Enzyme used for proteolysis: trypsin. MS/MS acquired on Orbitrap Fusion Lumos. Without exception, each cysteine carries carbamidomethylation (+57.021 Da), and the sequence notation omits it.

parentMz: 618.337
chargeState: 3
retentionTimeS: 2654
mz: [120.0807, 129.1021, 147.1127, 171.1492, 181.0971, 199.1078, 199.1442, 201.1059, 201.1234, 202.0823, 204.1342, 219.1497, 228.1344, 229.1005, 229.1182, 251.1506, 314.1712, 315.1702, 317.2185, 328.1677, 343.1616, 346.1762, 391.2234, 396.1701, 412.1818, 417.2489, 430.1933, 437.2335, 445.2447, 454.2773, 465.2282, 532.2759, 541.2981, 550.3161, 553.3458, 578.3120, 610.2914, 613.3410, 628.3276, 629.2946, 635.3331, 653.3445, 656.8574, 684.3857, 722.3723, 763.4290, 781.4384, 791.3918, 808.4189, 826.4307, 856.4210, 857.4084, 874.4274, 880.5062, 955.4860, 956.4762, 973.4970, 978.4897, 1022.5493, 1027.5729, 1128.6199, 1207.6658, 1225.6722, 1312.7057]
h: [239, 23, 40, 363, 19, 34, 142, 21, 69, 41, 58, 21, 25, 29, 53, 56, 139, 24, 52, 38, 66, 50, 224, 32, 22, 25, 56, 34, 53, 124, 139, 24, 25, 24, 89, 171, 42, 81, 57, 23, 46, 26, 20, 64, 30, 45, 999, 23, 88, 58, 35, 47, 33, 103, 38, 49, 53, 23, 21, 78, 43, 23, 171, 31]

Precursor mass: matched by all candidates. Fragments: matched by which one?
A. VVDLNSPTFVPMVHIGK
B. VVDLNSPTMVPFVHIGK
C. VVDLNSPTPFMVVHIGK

The answer is A, VVDLNSPTFVPMVHIGK. Number of matched b and y ions: 21 for A, 16 for B and 16 for C.

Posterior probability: 0.99
Annotation:
| m/z | ion |
|---|---|
| 147.1127 | y1 +K |
| 204.1342 | y2 +G |
| 317.2185 | y3 +I |
| 454.2773 | y4 +H |
| 553.3458 | y5 +V |
| 684.3857 | y6 +M |
| 781.4384 | y7 +P |
| 391.2234 | y7++ |
| 880.5062 | y8 +V |
| 1027.5729 | y9 +F |
| 1128.6199 | y10 +T |
| 1225.6722 | y11 +P |
| 613.3410 | y11++ |
| 1312.7057 | y12 +S |
| 656.8574 | y12++ |
| 199.1442 | b2 +VV |
| 314.1712 | b3 +D |
| 541.2981 | b5 +LN |
| 628.3276 | b6 +S |
| 826.4307 | b8 +PT |
| 973.4970 | b9 +F |
| 129.1021 | y1-H2O |
| 1207.6658 | y11-H2O |
| 808.4189 | b8-H2O |
| 955.4860 | b9-H2O |
| 956.4762 | b9-NH3 |
| 171.1492 | a2 |
| 181.0971 | int. PT-H2O |
| 199.1078 | int. PT |
| 201.1059 | int. PM-CO |
| 201.1234 | int. DL-CO |
| 202.0823 | int. NS |
| 228.1344 | int. LN |
| 229.1005 | int. PM |
| 229.1182 | int. DL |
| 251.1506 | int. HI |
| 328.1677 | int. VPM |
| 343.1616 | int. DLN |
| 346.1762 | int. PTF |
| 430.1933 | int. DLNS |
| 445.2447 | int. PTFV |
| 465.2282 | int. PMVH |
| 578.3120 | int. PMVHI |
| 635.3331 | int. PMVHIG |
| 120.0807 | imm F |